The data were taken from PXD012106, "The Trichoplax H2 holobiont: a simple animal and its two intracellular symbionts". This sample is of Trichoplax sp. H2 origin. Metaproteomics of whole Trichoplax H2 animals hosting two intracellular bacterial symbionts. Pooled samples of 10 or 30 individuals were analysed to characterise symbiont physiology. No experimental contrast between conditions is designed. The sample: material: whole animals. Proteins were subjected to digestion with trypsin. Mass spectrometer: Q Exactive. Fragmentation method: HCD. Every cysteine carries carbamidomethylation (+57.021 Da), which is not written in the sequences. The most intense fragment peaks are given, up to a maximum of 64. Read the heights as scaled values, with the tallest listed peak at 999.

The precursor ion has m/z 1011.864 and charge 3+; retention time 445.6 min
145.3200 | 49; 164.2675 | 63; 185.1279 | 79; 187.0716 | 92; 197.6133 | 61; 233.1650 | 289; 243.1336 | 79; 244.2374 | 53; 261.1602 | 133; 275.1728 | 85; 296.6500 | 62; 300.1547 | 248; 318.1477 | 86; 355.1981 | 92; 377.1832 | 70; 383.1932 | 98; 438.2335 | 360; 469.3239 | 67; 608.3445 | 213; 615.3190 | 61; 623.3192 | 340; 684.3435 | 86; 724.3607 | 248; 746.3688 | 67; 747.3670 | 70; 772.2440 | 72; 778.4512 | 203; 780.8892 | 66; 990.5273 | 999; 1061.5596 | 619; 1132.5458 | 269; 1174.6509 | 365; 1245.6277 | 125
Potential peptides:
1) FIAGDEISIADLMAIGELIAPDGIGIYAGK	0.90
Modifications: none | Chemical formula: C138H221N31O43S | Monoisotopic mass: 3032.5780 Da | Matched intensity: 74% | Bonds covered: 11 of 29 | Protein: glutathione transferase (TRIADDRAFT_38086, B3S535) | Neutral mass: 3032.570 Da
Interpreted peaks:
145.3200 | 49 = none; 164.2675 | 63 = none; 185.1279 | 79 = int(IA); 187.0716 | 92 = int(AD); 197.6133 | 61 = none; 233.1650 | 289 = a2+; 243.1336 | 79 = int(EI); 244.2374 | 53 = none; 261.1602 | 133 = b2+; 275.1728 | 85 = y3+; 296.6500 | 62 = none; 300.1547 | 248 = int(IAD); 318.1477 | 86 = none; 355.1981 | 92 = none; 377.1832 | 70 = none; 383.1932 | 98 = int(PDGI); 438.2335 | 360 = y4+; 469.3239 | 67 = none; 608.3445 | 213 = y6+; 615.3190 | 61 = none; 623.3192 | 340 = none; 684.3435 | 86 = none; 724.3607 | 248 = none; 746.3688 | 67 = b7+; 747.3670 | 70 = none; 772.2440 | 72 = none; 778.4512 | 203 = y8+; 780.8892 | 66 = none; 990.5273 | 999 = y10+; 1061.5596 | 619 = y11+; 1132.5458 | 269 = b11+; 1174.6509 | 365 = y12+; 1245.6277 | 125 = b12+